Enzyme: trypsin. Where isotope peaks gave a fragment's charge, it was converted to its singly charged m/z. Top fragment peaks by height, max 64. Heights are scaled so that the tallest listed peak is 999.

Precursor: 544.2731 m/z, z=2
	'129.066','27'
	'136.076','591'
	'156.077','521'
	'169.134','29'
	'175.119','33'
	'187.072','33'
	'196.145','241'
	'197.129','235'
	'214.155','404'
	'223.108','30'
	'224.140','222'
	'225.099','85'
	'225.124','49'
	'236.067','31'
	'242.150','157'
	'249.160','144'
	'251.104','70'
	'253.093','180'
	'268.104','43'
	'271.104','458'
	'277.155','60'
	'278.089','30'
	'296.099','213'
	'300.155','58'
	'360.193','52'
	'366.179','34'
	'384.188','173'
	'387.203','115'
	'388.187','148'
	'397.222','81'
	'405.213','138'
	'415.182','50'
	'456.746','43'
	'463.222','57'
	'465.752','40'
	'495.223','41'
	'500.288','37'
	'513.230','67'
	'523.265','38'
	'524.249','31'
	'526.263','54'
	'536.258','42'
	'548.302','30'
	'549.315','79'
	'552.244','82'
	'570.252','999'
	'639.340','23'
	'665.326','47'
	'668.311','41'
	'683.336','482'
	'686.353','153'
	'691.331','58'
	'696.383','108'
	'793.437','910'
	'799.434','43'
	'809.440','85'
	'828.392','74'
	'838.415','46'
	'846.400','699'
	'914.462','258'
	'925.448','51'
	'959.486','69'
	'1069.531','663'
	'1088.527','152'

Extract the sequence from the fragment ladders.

With a charge of 2+, the precursor at m/z 544.2731 amounts to 1086.532 Da as a neutral molecule.

y series from the C-terminal end, starting value H2O + H+ (19.018):
y1 156.077: +137.059 = H
y2 271.104: +115.027 = D
y3 384.188: +113.084 = L/I
y4 513.230: +129.042 = E
y5 570.252: +57.022 = G
y6 683.336: +113.084 = L/I
y7 846.400: +163.064 = Y
y8 959.486: +113.086 = L/I
Between the last y ion and the whole peptide (MH+): 128.05 = Q

b ions, from the N-terminus, starting at a proton (1.007):
b2 242.150: +241.143 = a gap that fits L/I + Q (order open)
b3 405.213: +163.063 = Y

Result: QLYLGEIDH, 1086.535 Da (calculated). Note that the steps do not separate L from I.

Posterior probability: 0.99
Peak assignments: y5+ (570.252) | y7+ (846.400) | imm. Y (136.076) | y1+ (156.077) | y6+ (683.336) | y2+ (271.104) | a2+ (214.155) | b8-H2O+ (914.462) | b2-H2O+ (224.140) | y2-H2O+ (253.093) | y3+ (384.188) | b2+ (242.150) | b6-H2O+ (686.353) | b3-NH3+ (388.187) | internal LY-CO (249.160) | b3+ (405.213) | b3-H2O+ (387.203) | y5-H2O+ (552.244) | y7-H2O+ (828.392) | y8+ (959.486) | y4+ (513.230) | internal LY (277.155) | internal LGE (300.155) | internal YLGE (463.222) | internal GEID (415.182) | b2-NH3+ (225.124) | y6-H2O+ (665.326) | b7-H2O+ (799.434) | y4-H2O+ (495.223) | b4-H2O+ (500.288) | y3-H2O+ (366.179) | internal GE (187.072)